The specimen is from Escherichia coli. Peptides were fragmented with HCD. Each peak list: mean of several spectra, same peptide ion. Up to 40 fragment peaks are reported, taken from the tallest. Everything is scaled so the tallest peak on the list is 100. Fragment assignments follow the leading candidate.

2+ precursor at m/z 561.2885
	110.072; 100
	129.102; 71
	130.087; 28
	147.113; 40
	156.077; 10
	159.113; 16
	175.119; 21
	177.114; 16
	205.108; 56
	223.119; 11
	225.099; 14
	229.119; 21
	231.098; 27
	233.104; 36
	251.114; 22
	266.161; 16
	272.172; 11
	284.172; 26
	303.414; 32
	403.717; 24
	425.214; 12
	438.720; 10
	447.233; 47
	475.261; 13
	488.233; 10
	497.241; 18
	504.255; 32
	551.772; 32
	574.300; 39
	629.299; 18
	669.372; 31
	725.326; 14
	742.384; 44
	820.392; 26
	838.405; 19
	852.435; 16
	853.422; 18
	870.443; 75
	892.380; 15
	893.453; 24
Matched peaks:
- Imm-H, 110.072
- y(1)-H2O, 129.102
- y(8)(2+), 447.233
- y(1), 147.113
- y(6), 669.372
- y(1)-NH3, 130.087
- y(2), 284.172
- b(8)-H2O, 820.392
- y(8), 893.453
- y(7)(2+), 403.717
- b(2), 229.119
- b(8), 838.405
- y(2)-H2O, 266.161
- b(7), 725.326
- y(8)-NH3(2+), 438.720
- b(9)(2+), 488.233
Putative IDs:
1. DISHANSIHK [firm]
Calculated monoisotopic mass: 1120.5625 Da
Matched intensity: 46%
Stretches of unproven order: D1-I2, A5-S7